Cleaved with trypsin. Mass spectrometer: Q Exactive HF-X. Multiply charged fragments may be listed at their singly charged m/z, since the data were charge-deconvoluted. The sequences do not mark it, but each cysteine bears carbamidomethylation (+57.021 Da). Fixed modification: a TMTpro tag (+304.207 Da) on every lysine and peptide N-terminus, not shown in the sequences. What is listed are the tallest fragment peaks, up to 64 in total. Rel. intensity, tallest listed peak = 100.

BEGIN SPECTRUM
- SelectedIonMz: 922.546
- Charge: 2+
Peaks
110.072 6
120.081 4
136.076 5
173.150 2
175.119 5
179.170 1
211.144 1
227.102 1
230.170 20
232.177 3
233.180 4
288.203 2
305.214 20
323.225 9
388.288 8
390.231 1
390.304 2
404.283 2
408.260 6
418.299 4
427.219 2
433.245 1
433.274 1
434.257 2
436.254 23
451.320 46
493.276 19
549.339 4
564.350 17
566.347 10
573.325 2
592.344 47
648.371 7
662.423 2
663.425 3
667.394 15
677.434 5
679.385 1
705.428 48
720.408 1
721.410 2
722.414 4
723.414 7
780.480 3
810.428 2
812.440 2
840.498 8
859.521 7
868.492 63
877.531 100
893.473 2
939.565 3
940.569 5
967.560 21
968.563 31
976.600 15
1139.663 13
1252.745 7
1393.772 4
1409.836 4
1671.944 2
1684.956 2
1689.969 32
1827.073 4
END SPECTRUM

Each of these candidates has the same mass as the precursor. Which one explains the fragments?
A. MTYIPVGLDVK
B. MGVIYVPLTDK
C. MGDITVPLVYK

B fits best. How many b and y ions match? 3 for A, 15 for B and 4 for C.

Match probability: 0.99
Explained peaks: 877.531 -> y5, 868.492 -> b5, 705.428 -> b4, 592.344 -> b3, 451.320 -> y1, 436.254 -> b1, 967.560 -> b6, 305.214 -> tag ion, 493.276 -> b2, 564.350 -> a3, 667.394 -> y3, 976.600 -> y6, 1139.663 -> y7, 566.347 -> y2, 840.498 -> a5, 859.521 -> y5-H2O, 1252.745 -> y8, 408.260 -> a1, 136.076 -> imm Y, 677.434 -> a4, 1393.772 -> b10, 780.480 -> y4, 939.565 -> a6, 427.219 -> internal PLTD, 433.245 -> internal GVIY, 211.144 -> internal PL